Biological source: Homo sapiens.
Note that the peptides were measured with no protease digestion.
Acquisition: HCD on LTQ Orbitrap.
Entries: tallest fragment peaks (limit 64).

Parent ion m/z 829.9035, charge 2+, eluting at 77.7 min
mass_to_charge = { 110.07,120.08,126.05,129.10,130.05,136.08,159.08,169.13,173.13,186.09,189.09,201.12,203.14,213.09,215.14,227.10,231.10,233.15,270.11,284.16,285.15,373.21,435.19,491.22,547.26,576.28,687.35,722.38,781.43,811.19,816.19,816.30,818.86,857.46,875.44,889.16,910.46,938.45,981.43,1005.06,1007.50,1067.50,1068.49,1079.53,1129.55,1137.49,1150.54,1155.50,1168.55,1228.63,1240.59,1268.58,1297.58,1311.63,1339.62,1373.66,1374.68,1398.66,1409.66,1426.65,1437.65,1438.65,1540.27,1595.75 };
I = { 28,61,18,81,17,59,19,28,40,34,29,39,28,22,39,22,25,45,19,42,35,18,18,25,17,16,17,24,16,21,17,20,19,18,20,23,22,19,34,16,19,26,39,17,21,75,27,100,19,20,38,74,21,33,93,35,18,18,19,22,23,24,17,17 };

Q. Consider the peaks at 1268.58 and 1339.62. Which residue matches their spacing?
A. Peak-to-peak difference 71.04; matches alanine (A), residue mass 71.04.

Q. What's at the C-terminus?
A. That is leucine or isoleucine (L/I).

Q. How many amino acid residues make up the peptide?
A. 15 residues in total.

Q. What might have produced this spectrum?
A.
* [Gln->pyro-Glu]-QPPEFRNESSLASTL: 99%

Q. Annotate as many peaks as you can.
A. imm F (120.08), y2-18 (215.14), y2 (233.15), y4-18 (373.21), b4 (435.19), b8^2+ (491.22), internal EFRN (547.26), b8 (981.43), b10-18 (1137.49), b10 (1155.50), a11 (1240.59), b11 (1268.58), a12 (1311.63), b12 (1339.62), a13 (1398.66), b13 (1426.65)

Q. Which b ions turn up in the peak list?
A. b4, b8, b10, b11, b12 and b13.

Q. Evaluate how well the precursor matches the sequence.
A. We calculate m/z 829.9047, so the error is -1.4 ppm.

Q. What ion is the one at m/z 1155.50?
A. The annotation at m/z 1155.50 is b10, which stands for the first 10 residues (QPPEFRNESS), charge 1+.

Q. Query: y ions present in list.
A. y2.